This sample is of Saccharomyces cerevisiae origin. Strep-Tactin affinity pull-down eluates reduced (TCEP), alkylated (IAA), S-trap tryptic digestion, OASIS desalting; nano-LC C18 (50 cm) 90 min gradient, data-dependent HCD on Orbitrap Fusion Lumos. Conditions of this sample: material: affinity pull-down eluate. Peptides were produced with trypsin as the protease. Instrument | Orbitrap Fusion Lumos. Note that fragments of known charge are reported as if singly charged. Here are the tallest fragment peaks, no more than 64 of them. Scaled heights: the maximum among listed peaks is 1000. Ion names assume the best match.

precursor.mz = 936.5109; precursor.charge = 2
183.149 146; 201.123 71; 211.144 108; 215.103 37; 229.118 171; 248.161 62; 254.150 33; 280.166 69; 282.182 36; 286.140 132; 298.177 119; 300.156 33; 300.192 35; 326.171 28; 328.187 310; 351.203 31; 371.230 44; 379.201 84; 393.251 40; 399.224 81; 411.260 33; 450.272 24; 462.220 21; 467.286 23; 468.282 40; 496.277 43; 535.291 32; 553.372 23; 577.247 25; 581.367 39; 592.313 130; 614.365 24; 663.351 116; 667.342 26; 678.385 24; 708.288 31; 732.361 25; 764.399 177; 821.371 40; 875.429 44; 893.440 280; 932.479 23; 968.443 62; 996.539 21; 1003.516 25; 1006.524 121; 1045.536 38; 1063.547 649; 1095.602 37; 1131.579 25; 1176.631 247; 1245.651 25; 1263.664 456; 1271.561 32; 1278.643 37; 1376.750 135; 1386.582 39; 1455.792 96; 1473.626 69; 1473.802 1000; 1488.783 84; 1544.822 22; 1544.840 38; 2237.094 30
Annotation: y(2) 248.161; y(3) 379.201; y(5) 535.291; y(6) 592.313; y(7) 663.351; y(8) 764.399; y(9) 893.440; y(10) 1006.524; y(11) 1063.547; y(12) 1176.631; y(13) 1263.664; y(14) 1376.750; y(15) 1473.802; y(16) 1544.840; b(2) 229.118; b(3) 328.187; b(4) 399.224; b(5) 496.277; y(9)-H2O 875.429; y(11)-H2O 1045.536; y(13)-H2O 1245.651; y(15)-H2O 1455.792; b(7)-H2O 678.385; a(2) 201.123; a(3) 300.192; a(4) 371.230; a(5) 468.282; int(PL-CO) 183.149; int(PL) 211.144; int(DV) 215.103; int(PLS-H2O) 280.166; int(APL) 282.182; int(DVA) 286.140; int(PLS) 298.177; int(GIE) 300.156; int(PLSL) 411.260; int(PLSLGI) 581.367
Possible identities:
1) LDVAPLSLGIETAGGVMTK (99%)
Molecular formula: C82H142N20O27S | Calculated monoisotopic mass: 1871.0074 Da | Intensity explained: 86% | Cleavages seen: 15 of 18 | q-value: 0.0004 | Precursor neutral mass: 1871.007 Da | Residues the ladder does not order: L1-D2, G15-V16, T18-K19